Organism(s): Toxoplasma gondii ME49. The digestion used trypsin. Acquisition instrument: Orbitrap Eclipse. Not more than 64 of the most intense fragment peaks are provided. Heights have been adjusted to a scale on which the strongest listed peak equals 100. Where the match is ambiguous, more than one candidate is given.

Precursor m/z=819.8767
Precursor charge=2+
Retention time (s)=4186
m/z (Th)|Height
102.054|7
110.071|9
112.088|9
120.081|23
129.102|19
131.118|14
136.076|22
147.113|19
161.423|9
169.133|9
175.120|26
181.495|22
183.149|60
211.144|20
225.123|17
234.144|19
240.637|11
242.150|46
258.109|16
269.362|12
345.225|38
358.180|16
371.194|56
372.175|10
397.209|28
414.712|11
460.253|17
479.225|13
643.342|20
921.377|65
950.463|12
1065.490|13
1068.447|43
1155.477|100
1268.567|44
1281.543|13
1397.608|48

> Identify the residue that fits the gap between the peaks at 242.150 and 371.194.
The observed gap, 129.044, agrees with the residue mass of glutamate (E), 129.043.

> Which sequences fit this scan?
1. LQEISFGC[Carbamidomethyl]EDDGLR	99%

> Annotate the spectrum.
m/z 102.054: imm. E
m/z 112.088: imm. R-NH3
m/z 120.081: imm. F
m/z 175.120: y(1)
m/z 225.123: b(2)-NH3
m/z 242.150: b(2)
m/z 258.109: int. QE
m/z 345.225: y(3)
m/z 371.194: b(3)
m/z 460.253: y(4)
m/z 921.377: y(8)
m/z 1068.447: y(9)
m/z 1155.477: y(10)
m/z 1268.567: y(11)
m/z 1397.608: y(12)